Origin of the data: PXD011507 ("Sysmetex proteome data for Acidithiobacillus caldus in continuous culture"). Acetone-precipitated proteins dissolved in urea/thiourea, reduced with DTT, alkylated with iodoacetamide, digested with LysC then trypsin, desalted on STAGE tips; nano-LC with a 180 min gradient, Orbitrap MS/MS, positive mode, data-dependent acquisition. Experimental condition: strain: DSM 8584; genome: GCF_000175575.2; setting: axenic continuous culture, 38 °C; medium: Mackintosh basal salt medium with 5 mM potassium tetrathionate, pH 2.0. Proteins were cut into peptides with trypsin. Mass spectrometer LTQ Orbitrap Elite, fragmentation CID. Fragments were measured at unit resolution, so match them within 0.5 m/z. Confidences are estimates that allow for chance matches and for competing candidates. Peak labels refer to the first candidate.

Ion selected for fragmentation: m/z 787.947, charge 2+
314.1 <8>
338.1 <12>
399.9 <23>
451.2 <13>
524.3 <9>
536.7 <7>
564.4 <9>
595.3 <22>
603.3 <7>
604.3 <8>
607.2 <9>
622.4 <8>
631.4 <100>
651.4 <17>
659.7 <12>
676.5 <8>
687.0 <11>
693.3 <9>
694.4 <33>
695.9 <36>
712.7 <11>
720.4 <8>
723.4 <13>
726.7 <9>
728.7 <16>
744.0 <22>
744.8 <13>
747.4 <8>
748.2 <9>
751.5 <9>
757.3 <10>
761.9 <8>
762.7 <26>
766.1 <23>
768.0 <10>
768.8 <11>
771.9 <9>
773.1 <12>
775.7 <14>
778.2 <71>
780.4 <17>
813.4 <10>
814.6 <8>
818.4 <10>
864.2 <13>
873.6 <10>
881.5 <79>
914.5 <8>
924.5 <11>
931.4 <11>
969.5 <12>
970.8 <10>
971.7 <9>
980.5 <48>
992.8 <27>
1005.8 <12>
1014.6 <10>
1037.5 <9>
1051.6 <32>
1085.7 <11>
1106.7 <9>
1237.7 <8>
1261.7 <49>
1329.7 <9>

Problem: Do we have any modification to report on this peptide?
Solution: No, none to report.

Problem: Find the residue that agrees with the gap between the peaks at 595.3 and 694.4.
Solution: Gap: 99.1 | Match: valine (V) | Residue mass: 99.1

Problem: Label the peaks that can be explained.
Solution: 338.1: y2 +YR, 451.2: y3 +L, 564.4: y4 +L, 651.4: y5 +S, 780.4: y6 +E, 881.5: y7 +T, 980.5: y8 +V, 1051.6: y9 +A, 1261.7: y11 +PL, 631.4: y11 2+, 695.9: y12 2+ +E, 314.1: b3 +LAE, 524.3: b5 +PL, 595.3: b6 +A, 694.4: b7 +V, 924.5: b9 +TE, 1237.7: b12 +SLL, 622.4: y11-H2O 2+, 676.5: b7-H2O, 1106.7: b11-H2O

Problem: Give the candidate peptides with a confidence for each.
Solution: {"LAEPLAVTESLLYR": "99%"}

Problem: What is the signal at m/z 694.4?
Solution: The signal at m/z 694.4 is annotated b7: the first 7 residues (LAEPLAV), charge 1+.

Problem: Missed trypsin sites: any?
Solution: Zero missed sites.

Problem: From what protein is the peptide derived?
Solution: Thiosulfohydrolase SoxB (BAE27_09475, A0A1E7YLY7), residues 370 to 383 (not unique: other genes encoding it, 2).

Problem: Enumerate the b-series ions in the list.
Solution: b3, b5, b6, b7, b9 and b12.